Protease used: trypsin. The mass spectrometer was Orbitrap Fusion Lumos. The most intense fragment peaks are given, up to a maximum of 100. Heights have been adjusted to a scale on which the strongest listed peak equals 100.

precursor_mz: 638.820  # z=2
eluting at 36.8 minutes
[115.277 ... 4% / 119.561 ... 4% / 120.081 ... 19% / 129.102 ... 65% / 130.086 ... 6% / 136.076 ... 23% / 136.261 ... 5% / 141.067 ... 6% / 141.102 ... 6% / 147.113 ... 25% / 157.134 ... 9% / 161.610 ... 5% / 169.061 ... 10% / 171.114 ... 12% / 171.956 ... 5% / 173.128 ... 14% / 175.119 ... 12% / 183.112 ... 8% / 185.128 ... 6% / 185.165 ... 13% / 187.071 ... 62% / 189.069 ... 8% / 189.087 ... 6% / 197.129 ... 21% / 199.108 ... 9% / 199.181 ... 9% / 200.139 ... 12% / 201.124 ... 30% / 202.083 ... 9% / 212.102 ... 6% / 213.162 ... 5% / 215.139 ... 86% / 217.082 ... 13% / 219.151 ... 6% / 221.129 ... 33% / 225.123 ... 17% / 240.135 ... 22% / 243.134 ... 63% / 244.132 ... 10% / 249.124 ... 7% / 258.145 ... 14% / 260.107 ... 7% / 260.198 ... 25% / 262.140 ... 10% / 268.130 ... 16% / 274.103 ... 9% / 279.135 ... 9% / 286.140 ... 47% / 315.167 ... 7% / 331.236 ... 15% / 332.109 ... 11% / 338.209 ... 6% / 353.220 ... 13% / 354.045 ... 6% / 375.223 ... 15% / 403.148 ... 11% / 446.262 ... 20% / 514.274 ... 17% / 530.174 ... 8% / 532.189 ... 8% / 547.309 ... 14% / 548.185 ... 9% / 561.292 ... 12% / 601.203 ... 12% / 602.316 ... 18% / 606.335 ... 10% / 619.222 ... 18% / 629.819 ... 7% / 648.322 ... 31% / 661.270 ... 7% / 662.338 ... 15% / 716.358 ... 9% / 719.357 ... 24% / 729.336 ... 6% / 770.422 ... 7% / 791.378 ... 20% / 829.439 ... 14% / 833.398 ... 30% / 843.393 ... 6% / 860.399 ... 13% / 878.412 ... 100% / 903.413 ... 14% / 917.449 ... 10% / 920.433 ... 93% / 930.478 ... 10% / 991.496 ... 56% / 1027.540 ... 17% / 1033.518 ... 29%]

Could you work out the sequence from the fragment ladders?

In neutral form, the 2+ precursor at m/z 638.820 has a mass of 1275.625 Da.

Starting from water plus a proton (19.018), the y series reads from the C-terminus:
y2 260.198: +241.180 = a mass that would fit K + L/I
y3 331.236: +71.038 = A
y4 446.262: +115.026 = D
y5 547.309: +101.047 = T
y6 662.338: +115.029 = D
y7 791.378: +129.040 = E
y8 878.412: +87.034 = S
y9 991.496: +113.084 = L/I
Subtract the last y ion from the whole peptide (MH+): 285.14 = a mass that would fit E + R, or V + W

b ladder as read from the N-terminus, with a proton (1.007) as the base:
b? 187.071: +186.064 = a mass that would fit W, or A + D, or E + G
b? 286.140: +99.069 = V

Partial sequence: {186.064}VLSEDTDA{241.180}. Any L could be I.

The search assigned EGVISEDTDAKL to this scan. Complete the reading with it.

EG accounts for the 186.064 gap (calc. 186.064).
KL accounts for the 241.180 gap (calc. 241.179).
Its calculated mass is 1275.619 Da, and the precursor gives 1275.625.

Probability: 0.99
Annotated peaks: 260.198: y2, 331.236: y3, 446.262: y4, 547.309: y5, 662.338: y6, 791.378: y7, 878.412: y8, 991.496: y9, 187.071: b2, 286.140: b3, 860.399: y8-H2O, 169.061: b2-H2O, 268.130: b3-H2O, 258.145: a3, 629.819: p-H2O++, 315.167: internal-DAK, 332.109: internal-SED, 403.148: internal-DTDA